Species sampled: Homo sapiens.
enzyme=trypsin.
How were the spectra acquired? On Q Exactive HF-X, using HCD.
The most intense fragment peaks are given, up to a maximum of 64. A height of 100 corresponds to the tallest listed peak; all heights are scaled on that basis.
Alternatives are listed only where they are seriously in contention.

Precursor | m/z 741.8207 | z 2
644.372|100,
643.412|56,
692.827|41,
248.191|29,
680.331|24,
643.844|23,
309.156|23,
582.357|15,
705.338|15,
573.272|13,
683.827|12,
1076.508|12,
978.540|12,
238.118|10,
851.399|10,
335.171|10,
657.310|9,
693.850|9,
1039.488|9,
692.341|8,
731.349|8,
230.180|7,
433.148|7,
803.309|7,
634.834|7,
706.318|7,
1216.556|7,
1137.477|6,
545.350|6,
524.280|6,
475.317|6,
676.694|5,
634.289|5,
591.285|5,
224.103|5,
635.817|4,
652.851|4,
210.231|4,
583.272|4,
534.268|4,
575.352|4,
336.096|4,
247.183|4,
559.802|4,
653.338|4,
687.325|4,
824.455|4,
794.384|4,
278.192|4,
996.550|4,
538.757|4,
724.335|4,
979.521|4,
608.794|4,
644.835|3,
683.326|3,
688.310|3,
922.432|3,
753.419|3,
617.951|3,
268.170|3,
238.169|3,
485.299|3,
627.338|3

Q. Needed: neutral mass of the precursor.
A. Using (m/z − 1.00728) × 2, the mass is 1481.627 Da.

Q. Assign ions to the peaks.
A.
| m/z | ion |
|---|---|
| 248.191 | y2 |
| 583.272 | y5 |
| 680.331 | y6 |
| 794.384 | y7 |
| 851.399 | y8 |
| 922.432 | y9 |
| 1076.508 | y11 |
| 538.757 | y11(2+) |
| 803.309 | b9 |
| 230.180 | y2-H2O |
| 485.299 | y5-H3PO4 |
| 582.357 | y6-H3PO4 |
| 753.419 | y8-H3PO4 |
| 824.455 | y9-H3PO4 |
| 978.540 | y11-H3PO4 |
| 573.272 | y12-H3PO4(2+) |
| 1216.556 | y13-H3PO4 |
| 608.794 | y13-H3PO4(2+) |
| 657.310 | y14-H3PO4(2+) |
| 309.156 | b4-H3PO4 |
| 534.268 | b7-H3PO4 |
| 591.285 | b8-H3PO4 |
| 705.338 | b9-H3PO4 |
| 1137.477 | b13-H3PO4 |
| 692.827 | parent-H3PO4(2+) |
| 336.096 | internal PAS[Phospho] |
| 433.148 | internal PAS[Phospho]P |

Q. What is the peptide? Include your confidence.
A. APAS[Phospho]PGAGNPPGT[Phospho]PK[Label:2H(4)] 0.99